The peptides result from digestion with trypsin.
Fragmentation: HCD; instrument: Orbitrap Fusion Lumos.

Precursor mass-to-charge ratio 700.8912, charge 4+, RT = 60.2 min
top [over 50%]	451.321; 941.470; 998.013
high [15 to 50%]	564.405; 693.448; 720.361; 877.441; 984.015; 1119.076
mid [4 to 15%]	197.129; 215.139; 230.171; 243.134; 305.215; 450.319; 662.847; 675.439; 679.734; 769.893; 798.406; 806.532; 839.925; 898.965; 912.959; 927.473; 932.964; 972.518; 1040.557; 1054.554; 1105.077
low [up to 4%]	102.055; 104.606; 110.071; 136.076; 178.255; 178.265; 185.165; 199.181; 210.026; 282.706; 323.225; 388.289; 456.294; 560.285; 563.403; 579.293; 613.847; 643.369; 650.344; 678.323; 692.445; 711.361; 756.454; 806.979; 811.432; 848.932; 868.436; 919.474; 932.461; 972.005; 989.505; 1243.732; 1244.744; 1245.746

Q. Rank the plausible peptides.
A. IVSRPEELREDDVGTGAGLLEIK[TMTpro]
Match probability: 0.99

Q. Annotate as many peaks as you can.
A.
451.321: y1
564.405: y2
282.706: y2²⁺
693.448: y3
806.532: y4
456.294: b4
811.432: b7
662.847: b11²⁺
720.361: b12²⁺
769.893: b13²⁺
798.406: b14²⁺
848.932: b15²⁺
877.441: b16²⁺
912.959: b17²⁺
941.470: b18²⁺
998.013: b19²⁺
1054.554: b20²⁺
1119.076: b21²⁺
675.439: y3-H2O
1245.746: y10-NH3
711.361: b12-H2O²⁺
839.925: b15-H2O²⁺
868.436: b16-H2O²⁺
932.461: b18-H2O²⁺
932.964: b18-NH3²⁺
989.505: b19-NH3²⁺
185.165: a2
215.139: int. EL-CO
243.134: int. EL
102.055: E immonium
305.215: intact tag